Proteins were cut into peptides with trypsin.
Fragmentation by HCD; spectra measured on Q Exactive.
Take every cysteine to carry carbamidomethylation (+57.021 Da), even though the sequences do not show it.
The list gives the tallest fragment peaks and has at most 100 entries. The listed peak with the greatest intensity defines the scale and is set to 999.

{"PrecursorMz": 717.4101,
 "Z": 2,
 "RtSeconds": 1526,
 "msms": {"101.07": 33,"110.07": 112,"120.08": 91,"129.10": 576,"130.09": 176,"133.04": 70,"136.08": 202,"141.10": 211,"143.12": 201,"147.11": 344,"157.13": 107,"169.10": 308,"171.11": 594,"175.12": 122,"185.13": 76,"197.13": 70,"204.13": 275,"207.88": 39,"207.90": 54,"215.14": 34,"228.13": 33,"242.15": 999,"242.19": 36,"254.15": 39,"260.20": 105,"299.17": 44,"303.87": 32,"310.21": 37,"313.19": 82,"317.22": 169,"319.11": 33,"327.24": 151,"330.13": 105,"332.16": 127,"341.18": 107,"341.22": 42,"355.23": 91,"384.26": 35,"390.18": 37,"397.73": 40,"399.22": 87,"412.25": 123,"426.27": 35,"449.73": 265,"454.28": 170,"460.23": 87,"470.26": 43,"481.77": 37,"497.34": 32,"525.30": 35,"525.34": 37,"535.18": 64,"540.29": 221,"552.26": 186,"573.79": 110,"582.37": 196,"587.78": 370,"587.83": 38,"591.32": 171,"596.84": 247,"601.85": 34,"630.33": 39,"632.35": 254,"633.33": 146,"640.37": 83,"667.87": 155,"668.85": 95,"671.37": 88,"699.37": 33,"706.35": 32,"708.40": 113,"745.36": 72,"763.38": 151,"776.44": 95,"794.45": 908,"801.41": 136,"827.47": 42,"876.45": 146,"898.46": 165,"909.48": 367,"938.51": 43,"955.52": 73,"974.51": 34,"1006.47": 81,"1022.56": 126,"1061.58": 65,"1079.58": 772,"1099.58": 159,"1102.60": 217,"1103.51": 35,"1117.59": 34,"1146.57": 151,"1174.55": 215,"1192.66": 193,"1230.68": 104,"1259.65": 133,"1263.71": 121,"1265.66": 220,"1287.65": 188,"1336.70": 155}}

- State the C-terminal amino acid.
  The residue is lysine (K).

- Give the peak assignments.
  147.11 (y1); 204.13 (y2); 317.22 (y3); 454.28 (y4); 582.37 (y5); 794.45 (y7); 397.73 (y7^2); 909.48 (y8); 1022.56 (y9); 1079.58 (y10); 540.29 (y10^2); 1192.66 (y11); 596.84 (y11^2); 1263.71 (y12); 632.35 (y12^2); 667.87 (y13^2); 171.11 (b2); 242.15 (b3); 355.23 (b4); 412.25 (b5); 525.34 (b6); 640.37 (b7); 1117.59 (b11); 1230.68 (b12); 129.10 (y1-H2O); 130.09 (y1-NH3); 776.44 (y7-H2O); 1061.58 (y10-H2O); 587.83 (y11-H2O^2); 481.77 (b10-H2O^2); 1099.58 (b11-H2O); 143.12 (a2); 327.24 (a4); 384.26 (a5); 497.34 (a6); 708.40 (prec-H2O^2); 157.13 (internal AL-CO); 185.13 (internal AL); 313.19 (internal AALG); 341.18 (internal PDK); 399.22 (internal LGLD); 591.32 (internal PDKHL); 110.07 (imm. H)

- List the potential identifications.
  VAALGLDPDKHLGK [0.99]

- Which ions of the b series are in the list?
  b2, b3, b4, b5, b6, b7, b11 and b12.

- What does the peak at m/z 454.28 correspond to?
  m/z 454.28 is assigned as y4, that is, the last 4 residues (HLGK), charge 1+.

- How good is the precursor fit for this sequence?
  The computed m/z is 717.4092; the error is therefore +1.3 ppm.

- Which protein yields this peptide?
  Diphthine--ammonia ligase (DPH6, Q7L8W6), residues 165 to 178.